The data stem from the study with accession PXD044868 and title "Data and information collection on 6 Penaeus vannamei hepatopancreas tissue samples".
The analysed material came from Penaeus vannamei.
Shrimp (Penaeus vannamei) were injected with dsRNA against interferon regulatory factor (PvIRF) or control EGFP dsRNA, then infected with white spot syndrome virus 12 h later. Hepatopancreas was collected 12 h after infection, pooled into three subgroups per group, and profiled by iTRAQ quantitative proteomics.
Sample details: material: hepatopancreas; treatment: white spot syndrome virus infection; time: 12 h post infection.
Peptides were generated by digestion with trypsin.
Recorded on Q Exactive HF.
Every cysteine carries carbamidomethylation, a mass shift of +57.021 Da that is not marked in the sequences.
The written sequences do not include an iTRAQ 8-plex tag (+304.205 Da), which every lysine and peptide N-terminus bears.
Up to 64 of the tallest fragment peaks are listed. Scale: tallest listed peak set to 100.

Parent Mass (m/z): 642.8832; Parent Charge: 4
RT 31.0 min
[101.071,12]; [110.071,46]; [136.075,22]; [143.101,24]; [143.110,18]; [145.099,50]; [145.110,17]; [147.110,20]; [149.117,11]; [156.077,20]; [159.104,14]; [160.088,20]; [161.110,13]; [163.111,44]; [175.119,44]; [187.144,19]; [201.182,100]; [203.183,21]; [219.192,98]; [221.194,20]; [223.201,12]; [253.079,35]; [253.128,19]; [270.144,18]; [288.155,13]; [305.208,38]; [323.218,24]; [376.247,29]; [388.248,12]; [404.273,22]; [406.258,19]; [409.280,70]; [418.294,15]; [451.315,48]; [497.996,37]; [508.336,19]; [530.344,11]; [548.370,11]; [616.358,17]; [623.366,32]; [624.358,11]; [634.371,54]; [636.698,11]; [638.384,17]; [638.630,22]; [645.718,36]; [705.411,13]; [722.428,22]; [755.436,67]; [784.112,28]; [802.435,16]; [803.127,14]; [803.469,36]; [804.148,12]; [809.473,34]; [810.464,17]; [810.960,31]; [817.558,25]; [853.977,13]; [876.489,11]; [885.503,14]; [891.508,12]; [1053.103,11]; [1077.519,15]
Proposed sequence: TIDAQEDKLEPIKR
Estimated confidence: 99%
Lower-ranked matches: nothing close
Explained intensity: 28%; Source protein: Putative spectrin beta chain, non-erythrocytic 2 isoform X1 (C7M84_022168, A0A423U7J3); Protein positions: 3416-3429; Order not shown by the fragments: I2-D3, Q5-D7, L9-E10, P11-K13
Ions assigned: 409.280: y4^2 | 755.436: b8^2 | 634.371: b3 | 175.119: y1 | 497.996: y7^3 | 645.718: y11^3 | 817.558: y4 | 638.630: precursor-NH3^4 | 406.258: b1 | 616.358: b3-H2O | 638.384: precursor-H2O^4 | 1077.519: b7 | 705.411: b4 | 101.071: immonium Q | 876.489: b10^2 | 530.344: y6^2